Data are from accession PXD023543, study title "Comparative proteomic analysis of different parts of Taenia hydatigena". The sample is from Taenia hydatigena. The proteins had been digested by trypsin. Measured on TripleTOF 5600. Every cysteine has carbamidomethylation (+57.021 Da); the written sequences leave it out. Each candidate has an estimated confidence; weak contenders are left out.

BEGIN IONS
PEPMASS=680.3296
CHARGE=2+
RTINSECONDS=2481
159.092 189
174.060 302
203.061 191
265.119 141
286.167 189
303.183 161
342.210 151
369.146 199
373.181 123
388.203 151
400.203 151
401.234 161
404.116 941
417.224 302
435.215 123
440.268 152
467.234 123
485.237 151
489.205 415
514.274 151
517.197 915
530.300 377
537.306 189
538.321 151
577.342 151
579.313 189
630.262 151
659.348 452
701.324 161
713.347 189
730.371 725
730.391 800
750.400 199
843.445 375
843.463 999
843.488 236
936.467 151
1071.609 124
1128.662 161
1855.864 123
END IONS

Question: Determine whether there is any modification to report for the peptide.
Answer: Yes. To report: acetylation on the N-terminus.

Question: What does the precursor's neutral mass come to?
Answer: M = (m/z − 1.00728) × 2 = 1358.645 Da.

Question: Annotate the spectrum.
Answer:
m/z 303.183: y2
m/z 417.224: y3
m/z 530.300: y4
m/z 659.348: y5
m/z 730.391: y6
m/z 843.463: y7
m/z 1071.609: y9
m/z 174.060: b1
m/z 404.116: b3
m/z 517.197: b4
m/z 701.324: b6
m/z 400.203: y3-17
m/z 713.347: y6-17
m/z 489.205: a4
m/z 485.237: int(EINQ)

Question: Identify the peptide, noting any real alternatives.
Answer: [Acetyl]-MDDIIAEINQR
Match confidence: very strong, 99%

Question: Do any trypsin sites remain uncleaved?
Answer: It has none.

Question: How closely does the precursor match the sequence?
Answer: With a calculated m/z of 680.3323, the error comes to -3.9 ppm.